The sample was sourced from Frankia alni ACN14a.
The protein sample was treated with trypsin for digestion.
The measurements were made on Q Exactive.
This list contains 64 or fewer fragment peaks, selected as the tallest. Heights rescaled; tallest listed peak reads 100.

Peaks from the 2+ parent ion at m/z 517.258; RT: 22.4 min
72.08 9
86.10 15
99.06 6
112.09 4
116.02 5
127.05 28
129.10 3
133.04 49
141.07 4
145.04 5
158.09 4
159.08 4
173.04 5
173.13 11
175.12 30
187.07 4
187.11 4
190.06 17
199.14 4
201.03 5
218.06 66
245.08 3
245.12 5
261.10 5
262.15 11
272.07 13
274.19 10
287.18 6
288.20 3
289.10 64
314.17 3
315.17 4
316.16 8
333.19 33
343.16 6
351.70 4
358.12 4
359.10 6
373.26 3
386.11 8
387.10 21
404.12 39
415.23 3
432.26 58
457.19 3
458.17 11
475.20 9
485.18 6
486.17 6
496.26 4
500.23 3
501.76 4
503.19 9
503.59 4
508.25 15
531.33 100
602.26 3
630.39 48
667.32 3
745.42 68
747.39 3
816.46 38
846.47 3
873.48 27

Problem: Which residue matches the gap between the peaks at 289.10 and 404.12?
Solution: The residue mass of aspartate (D) is 115.03, which matches the gap of 115.02.

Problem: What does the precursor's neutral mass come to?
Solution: Multiplying (m/z − 1.00728) by 2 gives a neutral mass of 1032.501 Da.

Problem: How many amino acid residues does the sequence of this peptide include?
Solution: 10 residues long.

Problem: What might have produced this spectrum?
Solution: C[Carbamidomethyl]GADVVVASR
Reliability: 0.99
Next best: nothing close

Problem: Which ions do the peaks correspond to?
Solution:
175.12 → y1
262.15 → y2
333.19 → y3
432.26 → y4
531.33 → y5
630.39 → y6
745.42 → y7
816.46 → y8
873.48 → y9
218.06 → b2
289.10 → b3
404.12 → b4
503.19 → b5
602.26 → b6
158.09 → y1-NH3
245.12 → y2-NH3
316.16 → y3-NH3
415.23 → y4-NH3
386.11 → b4-H2O
485.18 → b5-H2O
133.04 → a1
190.06 → a2
261.10 → a3
475.20 → a5
508.25 → precursor-H2O 2+
141.07 → int AS-H2O
159.08 → int AS
187.07 → int AD
199.14 → int VV
314.17 → int DVV
343.16 → int GADV
72.08 → imm(V)
112.09 → imm(R-NH3)

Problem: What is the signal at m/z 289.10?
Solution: The annotation at m/z 289.10 is b3, which stands for the first 3 residues (CGA), charge 1+.